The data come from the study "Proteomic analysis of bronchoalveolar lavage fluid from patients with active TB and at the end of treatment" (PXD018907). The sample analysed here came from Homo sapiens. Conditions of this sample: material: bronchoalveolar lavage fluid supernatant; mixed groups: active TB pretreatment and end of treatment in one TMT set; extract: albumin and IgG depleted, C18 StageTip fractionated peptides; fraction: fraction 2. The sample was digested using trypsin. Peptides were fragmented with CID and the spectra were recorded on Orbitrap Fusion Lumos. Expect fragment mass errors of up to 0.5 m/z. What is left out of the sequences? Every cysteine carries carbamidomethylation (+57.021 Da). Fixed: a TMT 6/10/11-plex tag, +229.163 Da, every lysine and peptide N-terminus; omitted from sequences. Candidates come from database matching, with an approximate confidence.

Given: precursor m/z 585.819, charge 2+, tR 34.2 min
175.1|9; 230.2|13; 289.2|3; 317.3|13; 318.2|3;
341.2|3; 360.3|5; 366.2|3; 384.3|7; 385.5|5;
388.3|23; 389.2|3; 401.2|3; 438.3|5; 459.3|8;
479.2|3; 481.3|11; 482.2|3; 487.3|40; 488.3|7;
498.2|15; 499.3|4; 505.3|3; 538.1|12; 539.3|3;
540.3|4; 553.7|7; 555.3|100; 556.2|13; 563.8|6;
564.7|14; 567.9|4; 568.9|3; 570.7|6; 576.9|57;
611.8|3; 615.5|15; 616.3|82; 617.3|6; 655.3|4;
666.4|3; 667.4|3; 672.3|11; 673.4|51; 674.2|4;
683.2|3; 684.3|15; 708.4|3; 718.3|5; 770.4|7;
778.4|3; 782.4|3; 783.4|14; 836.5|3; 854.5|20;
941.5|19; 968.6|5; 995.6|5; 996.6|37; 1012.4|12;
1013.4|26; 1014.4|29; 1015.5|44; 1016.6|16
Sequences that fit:
#1 SAVEGPPER 99%
Explained intensity: 65% | Cleavages seen: 7 of 8 | Protein's organism: Homo sapiens
Peak assignments: y1 175.1, a1 289.2, b1 317.3, a2 360.3, y3-NH3 384.3, b2 388.3, b2 13C 389.2, y3 401.2, a3 459.3, y4-NH3 481.3, y4-NH3 13C 482.2, b3 487.3, b3 13C 488.3, y4 498.2, y4 13C 499.3, y5 555.3, y5 13C 556.2, precursor-H2O++ 576.9, b4 616.3, b4 13C 617.3, b5-H2O 655.3, y6-H2O 666.4, b5 673.4, b5 13C 674.2, y6 684.3, b6 770.4, y7 783.4, y8-H2O 836.5, y8 854.5, b8 996.6